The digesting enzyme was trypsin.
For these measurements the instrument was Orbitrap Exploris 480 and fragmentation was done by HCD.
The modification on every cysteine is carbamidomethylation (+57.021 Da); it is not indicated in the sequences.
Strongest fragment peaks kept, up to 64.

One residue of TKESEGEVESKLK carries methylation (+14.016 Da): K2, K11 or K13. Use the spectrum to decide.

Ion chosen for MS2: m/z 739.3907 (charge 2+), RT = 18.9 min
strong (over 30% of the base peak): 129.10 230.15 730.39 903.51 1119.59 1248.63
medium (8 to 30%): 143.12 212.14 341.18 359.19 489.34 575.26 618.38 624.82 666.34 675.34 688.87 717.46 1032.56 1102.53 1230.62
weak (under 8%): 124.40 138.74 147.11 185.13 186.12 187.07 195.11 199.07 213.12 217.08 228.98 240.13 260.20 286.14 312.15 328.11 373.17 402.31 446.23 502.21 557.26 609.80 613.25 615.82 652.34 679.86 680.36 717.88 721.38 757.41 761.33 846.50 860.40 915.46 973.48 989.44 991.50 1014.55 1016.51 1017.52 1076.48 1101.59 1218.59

A modification at K11 accounts for y1 at 147.11, y2 at 260.20 and b12²⁺ at 666.34, whereas one at K13 does not. A modification at K11 accounts for b2 at 230.15, y10 at 1119.59 and y11 at 1248.63, whereas one at K2 does not. K11 is the modified position, so the peptide reads TKESEGEVESK[+14.0157]LK.

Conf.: 90%
Explained peaks:
m/z 129.10: y1-H2O
m/z 147.11: y1
m/z 187.07: internal EG
m/z 199.07: internal ES-H2O
m/z 212.14: b2-H2O
m/z 213.12: b2-NH3
m/z 217.08: internal ES
m/z 230.15: b2
m/z 260.20: y2
m/z 286.14: internal GEV
m/z 341.18: b3-H2O
m/z 359.19: b3
m/z 402.31: y3
m/z 446.23: b4
m/z 489.34: y4
m/z 557.26: b5-H2O
m/z 575.26: b5
m/z 609.80: b11²⁺
m/z 615.82: y11-H2O²⁺
m/z 618.38: y5
m/z 624.82: y11²⁺
m/z 666.34: b12²⁺
m/z 679.86: y12-H2O²⁺
m/z 680.36: y12-NH3²⁺
m/z 688.87: y12²⁺
m/z 717.46: y6
m/z 730.39: prec-H2O²⁺
m/z 761.33: b7
m/z 846.50: y7
m/z 860.40: b8
m/z 903.51: y8
m/z 989.44: b9
m/z 1014.55: y9-H2O
m/z 1032.56: y9
m/z 1076.48: b10
m/z 1119.59: y10
m/z 1218.59: b11
m/z 1230.62: y11-H2O
m/z 1248.63: y11